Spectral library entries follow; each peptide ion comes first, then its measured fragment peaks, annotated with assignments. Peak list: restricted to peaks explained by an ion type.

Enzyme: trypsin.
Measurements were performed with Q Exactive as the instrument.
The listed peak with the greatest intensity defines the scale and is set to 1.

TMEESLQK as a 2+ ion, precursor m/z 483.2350
```text
74.0607 0.37 "a1"
84.0450 0.20 "imm(E-H2O)"
84.0812 0.17 "imm(K-NH3)"
86.0971 1.00 "imm(L/I)"
101.0714 0.19 "imm(Q)"
102.0553 0.10 "imm(E)"
104.0532 0.15 "imm(M)"
129.1026 0.25 "y1-H2O"
130.0865 0.09 "y1-NH3"
147.1130 0.23 "y1"
173.1290 0.09 "internal SL-CO"
201.1241 0.16 "internal SL"
205.1006 0.96 "a2"
233.0949 0.26 "b2"
258.1452 0.15 "y2-NH3"
275.1712 0.11 "y2"
475.2869 0.13 "y4"
604.3299 0.17 "y5"
715.3644 0.13 "y6-H2O"
733.3709 0.61 "y6"
```
Assignment confidence: 99%

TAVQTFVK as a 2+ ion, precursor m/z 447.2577
```text
171.1131 0.07 "internal AV"
173.0926 1.00 "b2"
212.1036 0.09 "internal QT-H2O"
221.1283 0.07 "internal TF-CO"
228.1351 0.21 "internal VQ"
230.1150 0.08 "internal QT"
246.1819 0.27 "y2"
249.1236 0.33 "internal TF"
329.1822 0.16 "internal VQT"
393.2498 0.17 "y3"
476.2499 0.09 "internal VQTF"
494.2977 0.47 "y4"
604.3453 0.18 "y5-H2O"
622.3569 0.45 "y5"
721.4242 0.84 "y6"
792.4590 0.18 "y7"
```
Assignment confidence: 99%